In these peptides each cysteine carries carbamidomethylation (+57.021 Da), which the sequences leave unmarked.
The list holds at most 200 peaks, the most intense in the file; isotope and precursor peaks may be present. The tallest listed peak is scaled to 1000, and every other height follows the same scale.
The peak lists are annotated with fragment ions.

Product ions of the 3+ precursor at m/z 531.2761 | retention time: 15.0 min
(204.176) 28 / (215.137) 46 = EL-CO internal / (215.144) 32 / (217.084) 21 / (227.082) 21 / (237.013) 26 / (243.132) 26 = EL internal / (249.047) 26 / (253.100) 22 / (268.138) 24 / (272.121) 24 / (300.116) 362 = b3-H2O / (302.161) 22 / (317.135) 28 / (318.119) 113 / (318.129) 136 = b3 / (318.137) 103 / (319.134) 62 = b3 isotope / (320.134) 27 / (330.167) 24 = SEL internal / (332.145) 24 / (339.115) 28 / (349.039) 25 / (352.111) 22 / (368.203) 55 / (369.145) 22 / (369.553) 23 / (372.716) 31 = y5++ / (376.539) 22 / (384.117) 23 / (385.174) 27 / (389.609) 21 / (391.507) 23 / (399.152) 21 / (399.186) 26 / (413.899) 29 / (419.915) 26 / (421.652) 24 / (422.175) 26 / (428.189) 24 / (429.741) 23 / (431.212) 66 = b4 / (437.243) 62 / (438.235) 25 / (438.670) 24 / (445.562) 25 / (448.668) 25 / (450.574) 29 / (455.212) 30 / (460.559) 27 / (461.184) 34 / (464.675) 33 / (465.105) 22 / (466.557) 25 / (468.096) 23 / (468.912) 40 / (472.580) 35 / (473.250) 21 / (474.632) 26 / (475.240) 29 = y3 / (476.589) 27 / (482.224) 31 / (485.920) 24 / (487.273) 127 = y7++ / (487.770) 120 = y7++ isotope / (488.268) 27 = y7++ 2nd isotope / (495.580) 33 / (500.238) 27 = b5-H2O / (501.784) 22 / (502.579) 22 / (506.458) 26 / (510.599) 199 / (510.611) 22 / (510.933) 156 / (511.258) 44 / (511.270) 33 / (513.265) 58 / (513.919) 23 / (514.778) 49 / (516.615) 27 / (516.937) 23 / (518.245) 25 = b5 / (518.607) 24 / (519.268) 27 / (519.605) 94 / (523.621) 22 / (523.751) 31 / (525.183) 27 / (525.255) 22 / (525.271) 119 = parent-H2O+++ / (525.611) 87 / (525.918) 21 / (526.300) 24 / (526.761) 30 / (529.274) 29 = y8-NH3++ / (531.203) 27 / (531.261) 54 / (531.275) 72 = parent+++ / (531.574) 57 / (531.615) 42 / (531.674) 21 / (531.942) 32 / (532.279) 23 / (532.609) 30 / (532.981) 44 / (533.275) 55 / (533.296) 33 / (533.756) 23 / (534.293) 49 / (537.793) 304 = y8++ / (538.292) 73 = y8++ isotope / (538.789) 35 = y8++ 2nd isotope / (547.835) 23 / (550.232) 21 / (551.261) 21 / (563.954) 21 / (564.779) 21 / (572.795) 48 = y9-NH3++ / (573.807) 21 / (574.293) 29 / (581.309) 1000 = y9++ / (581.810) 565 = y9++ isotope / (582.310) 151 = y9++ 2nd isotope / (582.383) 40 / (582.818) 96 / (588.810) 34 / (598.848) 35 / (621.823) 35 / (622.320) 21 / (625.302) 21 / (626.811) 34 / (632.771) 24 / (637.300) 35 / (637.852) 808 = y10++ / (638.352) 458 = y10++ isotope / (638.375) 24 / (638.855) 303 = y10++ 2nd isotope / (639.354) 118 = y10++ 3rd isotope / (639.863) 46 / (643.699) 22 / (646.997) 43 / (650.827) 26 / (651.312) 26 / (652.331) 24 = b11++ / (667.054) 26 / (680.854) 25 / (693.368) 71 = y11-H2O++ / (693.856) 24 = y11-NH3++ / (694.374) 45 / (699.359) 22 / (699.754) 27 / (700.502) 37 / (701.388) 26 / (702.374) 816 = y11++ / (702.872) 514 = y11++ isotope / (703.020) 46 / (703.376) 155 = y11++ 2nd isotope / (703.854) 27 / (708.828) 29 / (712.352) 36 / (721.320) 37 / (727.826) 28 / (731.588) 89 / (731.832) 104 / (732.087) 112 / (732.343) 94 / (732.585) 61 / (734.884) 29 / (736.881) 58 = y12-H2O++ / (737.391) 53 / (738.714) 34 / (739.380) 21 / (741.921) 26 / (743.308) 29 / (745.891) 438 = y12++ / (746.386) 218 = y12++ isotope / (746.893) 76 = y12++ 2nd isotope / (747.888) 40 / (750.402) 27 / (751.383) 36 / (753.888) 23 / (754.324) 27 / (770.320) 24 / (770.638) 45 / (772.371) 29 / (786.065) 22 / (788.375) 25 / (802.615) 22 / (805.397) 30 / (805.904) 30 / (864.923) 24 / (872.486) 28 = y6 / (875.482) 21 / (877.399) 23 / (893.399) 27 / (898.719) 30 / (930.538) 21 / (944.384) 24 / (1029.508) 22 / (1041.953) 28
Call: TSELSTTQRLWNR (0.99)
Mods: none
Calculated monoisotopic mass: 1590.8114 Da
Precursor error: -3.1 ppm
Explained intensity: 57%
Bonds covered: 10 of 12
Precursor neutral mass: 1590.806 Da

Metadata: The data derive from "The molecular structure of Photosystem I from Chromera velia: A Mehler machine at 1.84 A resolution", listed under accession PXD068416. This one is from Chromera velia. Sample conditions: extract: in-gel tryptic digest. The digesting enzyme was trypsin. Instrument for these spectra: timsTOF SCP.